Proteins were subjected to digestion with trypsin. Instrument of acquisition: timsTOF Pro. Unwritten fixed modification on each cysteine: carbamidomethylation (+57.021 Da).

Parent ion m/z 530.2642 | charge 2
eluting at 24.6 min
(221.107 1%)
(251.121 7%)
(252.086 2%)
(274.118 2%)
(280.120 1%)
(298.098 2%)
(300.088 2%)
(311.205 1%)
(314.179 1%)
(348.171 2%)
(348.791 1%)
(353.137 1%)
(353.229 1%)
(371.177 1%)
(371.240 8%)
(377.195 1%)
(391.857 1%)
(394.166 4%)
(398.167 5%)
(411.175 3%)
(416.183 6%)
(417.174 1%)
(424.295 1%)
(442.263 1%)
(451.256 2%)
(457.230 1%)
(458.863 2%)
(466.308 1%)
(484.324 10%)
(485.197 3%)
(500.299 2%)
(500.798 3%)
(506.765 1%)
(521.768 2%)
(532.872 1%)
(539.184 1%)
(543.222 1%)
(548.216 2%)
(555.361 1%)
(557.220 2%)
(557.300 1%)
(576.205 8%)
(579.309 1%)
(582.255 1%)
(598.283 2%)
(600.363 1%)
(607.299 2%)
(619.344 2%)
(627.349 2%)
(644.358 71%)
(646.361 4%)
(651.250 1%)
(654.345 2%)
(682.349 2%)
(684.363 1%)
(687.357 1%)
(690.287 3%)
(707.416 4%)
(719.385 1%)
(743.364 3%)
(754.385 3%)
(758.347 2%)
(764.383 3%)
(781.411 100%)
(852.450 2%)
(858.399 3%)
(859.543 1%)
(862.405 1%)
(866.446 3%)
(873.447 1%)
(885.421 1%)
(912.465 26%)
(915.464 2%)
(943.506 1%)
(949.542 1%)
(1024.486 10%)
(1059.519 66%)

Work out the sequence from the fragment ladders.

The precursor at m/z 530.2642 with charge 2+ has a neutral mass of 1058.514 Da.

y series read C-terminus first; origin at water plus a proton (19.018):
y? 371.240: +352.222 = a gap, not read here
y? 484.324: +113.084 = L/I
y? 644.358: +160.034 = C(+57.02)
y? 781.411: +137.053 = H
y? 912.465: +131.054 = M
From the final y ion to the full peptide (MH+): 147.06 = F

b series (read from the N-terminus; start 1.007, a proton):
b? 416.183: +415.176 = a gap, not read here
b? 576.205: +160.022 = C(+57.02)
b? 885.421: +309.216 = a gap, not read here
Step from the final b ion to the whole peptide (MH+ - H2O): 156.09 = R

b 885.421 plus y 371.240 differs from the neutral mass plus two protons by 196.13 = a gap (could be P + V, in either order)

The steps fix FMHCL[gap 196.13]R, where a mass stands for residues that they leave open. Leu and Ile weigh the same, so both are written L.

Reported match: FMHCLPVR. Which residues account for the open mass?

The gap of 196.13 is PV, calculated 196.121.
Its calculated mass is 1058.515 Da, and the precursor gives 1058.514.

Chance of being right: 99%
Identified fragments:
mz,ion
251.12,a2
298.10,internal-HC
353.23,y3-H2O
371.18,internal-CLP
371.24,y3
398.17,b3-H2O
416.18,b3
484.32,y4
548.22,a4
576.21,b4
644.36,y5
764.38,y6-NH3
781.41,y6
885.42,b7
912.47,y7
1059.52,parent